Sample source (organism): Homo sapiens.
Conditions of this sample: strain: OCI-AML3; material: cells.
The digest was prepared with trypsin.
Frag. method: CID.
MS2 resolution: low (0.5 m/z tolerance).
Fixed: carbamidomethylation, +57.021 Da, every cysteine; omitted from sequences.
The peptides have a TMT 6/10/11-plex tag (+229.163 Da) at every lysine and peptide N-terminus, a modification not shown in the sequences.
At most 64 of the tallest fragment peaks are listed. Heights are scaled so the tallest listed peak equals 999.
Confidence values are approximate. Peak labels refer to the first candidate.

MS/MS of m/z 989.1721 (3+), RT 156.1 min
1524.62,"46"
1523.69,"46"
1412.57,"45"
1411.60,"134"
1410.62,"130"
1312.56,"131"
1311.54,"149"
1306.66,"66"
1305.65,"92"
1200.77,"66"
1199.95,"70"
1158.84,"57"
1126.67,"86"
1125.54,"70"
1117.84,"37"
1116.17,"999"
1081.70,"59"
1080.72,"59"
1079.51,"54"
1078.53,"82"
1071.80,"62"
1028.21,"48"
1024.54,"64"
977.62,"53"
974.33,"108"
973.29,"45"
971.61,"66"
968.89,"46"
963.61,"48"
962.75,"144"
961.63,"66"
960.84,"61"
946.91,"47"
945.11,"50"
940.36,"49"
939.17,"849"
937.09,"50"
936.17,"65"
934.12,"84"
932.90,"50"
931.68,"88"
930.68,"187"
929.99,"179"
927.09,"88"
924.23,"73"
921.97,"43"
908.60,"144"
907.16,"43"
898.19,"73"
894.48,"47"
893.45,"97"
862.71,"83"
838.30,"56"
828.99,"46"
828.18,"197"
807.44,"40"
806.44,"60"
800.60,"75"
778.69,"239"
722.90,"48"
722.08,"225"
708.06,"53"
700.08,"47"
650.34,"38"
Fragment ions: y5 at 650.34, b11++ at 722.08, b12++ at 778.69, y7 at 806.44, y7 isotope at 807.44, b13++ at 828.18, y8 at 893.45, y8 isotope at 894.48, b16-H2O++ at 962.75, b16++ at 971.61, y9 at 1024.54, b8 at 1078.53, b8 isotope at 1079.51, y10 at 1125.54, b10 at 1305.65, b10 isotope at 1306.66, y12 at 1311.54, y12 isotope at 1312.56, y13 at 1410.62, y13 isotope at 1411.60, y14 at 1523.69, y14 isotope at 1524.62
Best candidate: LTTPTYGDLNHLVS[+27.9949]ATMSGVTTCLR 70%; or LTTPTYGDLNHLVSAT[+27.9949]MSGVTTCLR 20%
Measured neutral mass: 2964.494 Da